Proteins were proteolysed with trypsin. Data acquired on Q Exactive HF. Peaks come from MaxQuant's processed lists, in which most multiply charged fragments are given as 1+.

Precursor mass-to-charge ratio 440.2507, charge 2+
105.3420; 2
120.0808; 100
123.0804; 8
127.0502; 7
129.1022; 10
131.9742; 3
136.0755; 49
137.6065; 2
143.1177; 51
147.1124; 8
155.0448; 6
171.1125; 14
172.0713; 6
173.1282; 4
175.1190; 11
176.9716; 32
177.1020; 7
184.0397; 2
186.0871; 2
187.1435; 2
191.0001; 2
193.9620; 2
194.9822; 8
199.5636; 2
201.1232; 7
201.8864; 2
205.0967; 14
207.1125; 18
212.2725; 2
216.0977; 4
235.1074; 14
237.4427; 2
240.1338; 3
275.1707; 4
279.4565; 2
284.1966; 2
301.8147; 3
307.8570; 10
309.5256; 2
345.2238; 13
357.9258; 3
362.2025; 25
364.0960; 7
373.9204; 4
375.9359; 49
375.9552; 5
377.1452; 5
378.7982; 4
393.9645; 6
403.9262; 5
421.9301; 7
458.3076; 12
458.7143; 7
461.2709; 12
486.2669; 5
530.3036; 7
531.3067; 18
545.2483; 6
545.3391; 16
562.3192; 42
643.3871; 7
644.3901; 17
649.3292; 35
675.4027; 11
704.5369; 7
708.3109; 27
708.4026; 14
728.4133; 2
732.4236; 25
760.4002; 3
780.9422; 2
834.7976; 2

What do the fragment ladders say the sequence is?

At charge 2+, a precursor m/z of 440.2507 gives a neutral mass of 878.487 Da.

With water plus a proton (19.018) as the starting point, the y ladder from the C-terminus reads:
y1 147.1124: +128.0946 = K
y2 275.1707: +128.0583 = Q
y3 362.2025: +87.0318 = S
y4 461.2709: +99.0684 = V
y5 562.3192: +101.0483 = T
y6 675.4027: +113.0835 = L/I
y7 732.4236: +57.0209 = G
End of the y ladder to MH+: 147.07 = F

The match is the peptide FGITVSQK. Its calculated mass is 878.486 Da. The mass differences alone cannot distinguish L from I.

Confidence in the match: 99%
Peak assignments: 147.1124 [y1], 275.1707 [y2], 362.2025 [y3], 461.2709 [y4], 562.3192 [y5], 675.4027 [y6], 732.4236 [y7], 205.0967 [b2], 129.1022 [y1-H2O], 177.1020 [a2], 120.0808 [imm. F]